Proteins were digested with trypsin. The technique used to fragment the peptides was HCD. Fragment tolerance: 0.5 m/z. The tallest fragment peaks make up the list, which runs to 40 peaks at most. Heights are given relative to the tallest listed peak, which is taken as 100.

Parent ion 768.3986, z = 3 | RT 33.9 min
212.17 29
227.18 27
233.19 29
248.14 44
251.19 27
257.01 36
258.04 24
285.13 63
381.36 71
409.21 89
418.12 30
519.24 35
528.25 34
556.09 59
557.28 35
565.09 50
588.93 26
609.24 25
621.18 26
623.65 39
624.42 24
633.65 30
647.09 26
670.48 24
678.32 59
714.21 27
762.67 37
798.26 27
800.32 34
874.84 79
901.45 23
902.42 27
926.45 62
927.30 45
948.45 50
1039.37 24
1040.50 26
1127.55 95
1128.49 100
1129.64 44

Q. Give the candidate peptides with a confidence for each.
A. ASIHFIEAGIHPETSGHTGLTK
ID confidence: very strong, 99%

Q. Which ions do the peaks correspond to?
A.
| m/z | ion |
|---|---|
| 248.14 | y2 |
| 418.12 | y4 |
| 519.24 | y5 |
| 800.32 | y8 |
| 901.45 | y9 |
| 1127.55 | y11 |
| 874.84 | y17++ |
| 948.45 | y18++ |
| 678.32 | y19+++ |
| 409.21 | b4 |
| 798.26 | b7 |
| 926.45 | b9 |
| 1039.37 | b10 |
| 588.93 | b11++ |
| 762.67 | precursor-H2O+++ |
| 927.30 | b9 isotope |

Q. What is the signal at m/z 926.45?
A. Identity of m/z 926.45: b9 - the first 9 residues (ASIHFIEAG), charge 1+.